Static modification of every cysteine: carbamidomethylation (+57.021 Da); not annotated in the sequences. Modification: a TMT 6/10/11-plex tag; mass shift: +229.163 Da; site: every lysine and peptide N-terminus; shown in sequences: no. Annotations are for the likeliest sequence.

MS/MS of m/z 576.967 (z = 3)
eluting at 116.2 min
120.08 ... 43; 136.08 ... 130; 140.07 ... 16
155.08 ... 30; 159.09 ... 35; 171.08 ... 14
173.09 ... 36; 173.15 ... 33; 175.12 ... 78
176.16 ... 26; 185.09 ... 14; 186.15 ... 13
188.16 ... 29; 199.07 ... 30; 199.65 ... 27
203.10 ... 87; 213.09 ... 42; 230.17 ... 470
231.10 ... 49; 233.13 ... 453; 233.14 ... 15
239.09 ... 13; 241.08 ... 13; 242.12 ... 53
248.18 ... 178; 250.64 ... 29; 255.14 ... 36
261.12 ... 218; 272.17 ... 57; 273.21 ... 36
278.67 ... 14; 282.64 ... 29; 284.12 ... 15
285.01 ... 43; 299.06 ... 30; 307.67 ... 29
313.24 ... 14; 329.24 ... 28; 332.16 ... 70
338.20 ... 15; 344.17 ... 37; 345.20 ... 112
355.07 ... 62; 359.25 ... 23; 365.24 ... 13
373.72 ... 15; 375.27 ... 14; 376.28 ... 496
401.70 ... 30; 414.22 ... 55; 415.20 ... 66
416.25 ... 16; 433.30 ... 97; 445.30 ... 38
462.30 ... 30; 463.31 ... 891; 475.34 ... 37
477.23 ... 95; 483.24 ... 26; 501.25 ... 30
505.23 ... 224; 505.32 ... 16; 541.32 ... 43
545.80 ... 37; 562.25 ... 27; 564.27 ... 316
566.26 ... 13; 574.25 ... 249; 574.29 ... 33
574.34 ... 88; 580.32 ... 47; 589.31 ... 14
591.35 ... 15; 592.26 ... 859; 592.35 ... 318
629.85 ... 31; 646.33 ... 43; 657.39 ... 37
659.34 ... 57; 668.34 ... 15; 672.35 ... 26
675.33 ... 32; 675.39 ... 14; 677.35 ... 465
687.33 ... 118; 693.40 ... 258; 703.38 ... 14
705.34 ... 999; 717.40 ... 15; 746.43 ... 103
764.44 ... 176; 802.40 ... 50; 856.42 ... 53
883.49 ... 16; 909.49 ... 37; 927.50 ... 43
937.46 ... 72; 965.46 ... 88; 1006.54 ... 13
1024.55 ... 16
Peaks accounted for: 376.28 = y1, 463.31 = y2, 592.35 = y3, 693.40 = y4, 764.44 = y5, 927.50 = y6, 1024.55 = y7, 345.20 = b1, 505.23 = b2, 592.26 = b3, 705.34 = b4, 802.40 = b5, 965.46 = b6, 359.25 = y1-NH3, 445.30 = y2-H2O, 574.34 = y3-H2O, 675.39 = y4-H2O, 338.20 = y4-H2O^2+, 746.43 = y5-H2O, 373.72 = y5-H2O^2+, 909.49 = y6-H2O, 1006.54 = y7-H2O, 574.25 = b3-H2O, 687.33 = b4-H2O, 477.23 = a2, 564.27 = a3, 677.35 = a4, 937.46 = a6, 155.08 = internal AT-H2O, 173.09 = internal AT, 203.10 = internal TE-CO, 213.09 = internal TE-H2O, 231.10 = internal TE, 233.13 = internal PY-CO, 261.12 = internal PY, 332.16 = internal PYA, 562.25 = internal PYATE, 136.08 = imm Y, 230.17 = tag ion
First choice: DCSLPYATESK (very high)
Modified residues: only the fixed ones
Calculated mass: 1727.8806 Da
Bonds covered: 10 of 10
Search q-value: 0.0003
Protein match: Fibulin-1 (FBLN1, P23142)
Protein's organism: Homo sapiens
Neutral mass: 1727.879 Da

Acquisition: Biological source: Homo sapiens. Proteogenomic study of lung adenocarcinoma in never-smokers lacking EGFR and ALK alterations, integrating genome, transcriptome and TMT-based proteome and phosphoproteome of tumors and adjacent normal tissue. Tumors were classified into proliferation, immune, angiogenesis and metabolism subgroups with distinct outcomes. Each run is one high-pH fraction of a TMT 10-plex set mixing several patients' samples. Protein cleavage by trypsin. Acquisition: HCD on Q Exactive.